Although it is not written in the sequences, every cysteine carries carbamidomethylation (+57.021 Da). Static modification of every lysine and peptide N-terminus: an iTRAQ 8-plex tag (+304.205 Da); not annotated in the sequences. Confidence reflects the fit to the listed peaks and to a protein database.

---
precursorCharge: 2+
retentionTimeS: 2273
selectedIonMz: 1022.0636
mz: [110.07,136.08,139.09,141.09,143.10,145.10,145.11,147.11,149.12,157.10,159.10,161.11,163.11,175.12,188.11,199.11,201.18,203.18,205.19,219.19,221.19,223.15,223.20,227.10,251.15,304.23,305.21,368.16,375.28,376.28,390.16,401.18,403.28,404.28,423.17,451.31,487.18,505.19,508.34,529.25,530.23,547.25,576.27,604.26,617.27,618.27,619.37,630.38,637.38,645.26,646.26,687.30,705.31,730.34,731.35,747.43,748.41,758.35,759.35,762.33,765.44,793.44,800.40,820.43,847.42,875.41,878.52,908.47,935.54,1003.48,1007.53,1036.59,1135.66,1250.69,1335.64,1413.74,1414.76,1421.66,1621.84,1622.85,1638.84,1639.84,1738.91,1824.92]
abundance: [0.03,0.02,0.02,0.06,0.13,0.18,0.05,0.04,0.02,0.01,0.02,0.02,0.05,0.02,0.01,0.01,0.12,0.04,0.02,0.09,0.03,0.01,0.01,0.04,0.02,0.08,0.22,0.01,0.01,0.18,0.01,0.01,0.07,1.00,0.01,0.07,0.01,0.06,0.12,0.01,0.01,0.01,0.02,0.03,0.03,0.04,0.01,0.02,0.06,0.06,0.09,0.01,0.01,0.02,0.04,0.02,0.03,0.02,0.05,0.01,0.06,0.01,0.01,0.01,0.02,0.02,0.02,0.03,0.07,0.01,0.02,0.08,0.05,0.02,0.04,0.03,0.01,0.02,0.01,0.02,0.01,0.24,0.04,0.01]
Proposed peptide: VPEYDVTGLQEGK, confident
Monoisotopic mass: 2042.1145 Da
Error: -0.9 ppm
Share of listed intensity explained: 59%
Bonds covered: 11 of 12
Source protein: Projectin (C7M84_009914, A0A423T5F8)
Protein positions: 103-115
Neutral mass: 2042.113 Da
Peak labels: 136.08: imm Y, 199.11: int PE-CO, 227.10: int PE, 305.21: intact tag, 376.28: a1, 390.16: int PEY, 404.28: b1, 451.31: y1, 505.19: int PEYD, 508.34: y2, 604.26: int PEYDV, 619.37: y3-H2O, 630.38: b3, 637.38: y3, 705.31: int PEYDVT, 747.43: y4-H2O, 748.41: y4-NH3, 765.44: y4, 793.44: b4, 820.43: y12(2+), 878.52: y5, 908.47: b5, 935.54: y6, 1007.53: b6, 1036.59: y7, 1135.66: y8, 1250.69: y9, 1413.74: y10, 1621.84: y12-H2O, 1622.85: y12-H2O+i, 1639.84: y12

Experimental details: The sample was obtained from Penaeus vannamei. Experimental condition: material: hepatopancreas; treatment: white spot syndrome virus infection; time: 12 h post infection. Peptides were produced with trypsin as the protease. The peptides were measured on Q Exactive HF.